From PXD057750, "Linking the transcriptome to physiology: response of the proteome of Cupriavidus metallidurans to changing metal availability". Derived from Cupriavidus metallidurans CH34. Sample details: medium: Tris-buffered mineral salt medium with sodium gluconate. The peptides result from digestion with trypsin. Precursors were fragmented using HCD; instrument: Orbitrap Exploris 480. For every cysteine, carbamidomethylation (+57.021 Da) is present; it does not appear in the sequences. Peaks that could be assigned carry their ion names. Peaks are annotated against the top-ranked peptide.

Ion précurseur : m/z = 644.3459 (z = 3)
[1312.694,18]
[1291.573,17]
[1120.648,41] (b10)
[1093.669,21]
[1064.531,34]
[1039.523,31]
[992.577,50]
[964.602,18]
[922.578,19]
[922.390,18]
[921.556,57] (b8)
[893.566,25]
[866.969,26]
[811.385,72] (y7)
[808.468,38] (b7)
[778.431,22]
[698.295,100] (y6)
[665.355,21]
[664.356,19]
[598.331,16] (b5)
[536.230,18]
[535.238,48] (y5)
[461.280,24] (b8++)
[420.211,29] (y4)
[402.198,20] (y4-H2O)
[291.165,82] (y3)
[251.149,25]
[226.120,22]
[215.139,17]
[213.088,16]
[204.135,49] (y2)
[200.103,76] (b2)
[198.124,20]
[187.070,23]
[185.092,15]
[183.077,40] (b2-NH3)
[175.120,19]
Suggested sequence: AQELRPLLAQIYN[+0.9840]ESGK (prob. 0.99)
Modified residues: deamidation on N13 | Chemical formula: C85H139N23O28 | Calculated mass: 1930.0160 Da | Error: -0.1 ppm | Explained intensity: 57% | Bond coverage: 10 of 16 | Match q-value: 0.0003 | Protein: DNA-directed RNA polymerase subunit beta (rpoB, Q1LI20) | Protein positions: 1157-1173 | Observed mass: 1930.016 Da